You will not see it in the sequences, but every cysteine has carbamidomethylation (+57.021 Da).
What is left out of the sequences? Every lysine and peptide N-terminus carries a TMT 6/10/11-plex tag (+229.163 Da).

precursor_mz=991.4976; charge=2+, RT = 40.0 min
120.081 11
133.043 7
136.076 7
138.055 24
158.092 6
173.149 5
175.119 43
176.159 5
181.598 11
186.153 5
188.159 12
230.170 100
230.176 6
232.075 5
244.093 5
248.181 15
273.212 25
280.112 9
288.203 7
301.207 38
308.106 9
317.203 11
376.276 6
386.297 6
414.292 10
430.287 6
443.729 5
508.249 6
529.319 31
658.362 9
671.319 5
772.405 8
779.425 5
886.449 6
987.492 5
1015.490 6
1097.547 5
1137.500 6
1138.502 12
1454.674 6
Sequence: AIDENNESTACFLIR (secure, 99%)
PTMs: only the fixed ones | Elemental formula: C81[13C]4H137N22[15N]O29S | Precursor mass error: +1.4 ppm | Share of listed intensity explained: 69% | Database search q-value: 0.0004 | Measured neutral mass: 1980.981 Da | Stretches of unproven order: S8-T9, A10-L13
Fragment assignments: [(120.081, "immonium F"), (133.043, "immonium C(cam)"), (158.092, "y1-NH3"), (175.119, "y1"), (230.170, "tag ion"), (232.075, "internal AC"), (244.093, "internal EN"), (273.212, "a1"), (280.112, "internal CF-CO"), (288.203, "y2"), (301.207, "b1"), (308.106, "internal CF"), (386.297, "a2"), (414.292, "b2"), (529.319, "b3"), (658.362, "b4"), (772.405, "b5"), (779.425, "y6"), (886.449, "b6"), (987.492, "a7"), (1015.490, "b7")]

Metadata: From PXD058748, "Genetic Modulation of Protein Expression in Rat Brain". The material is from Rattus norvegicus. Experimental condition: material: whole brain. Enzyme: trypsin. Instrument = Orbitrap Fusion; fragmentation = HCD.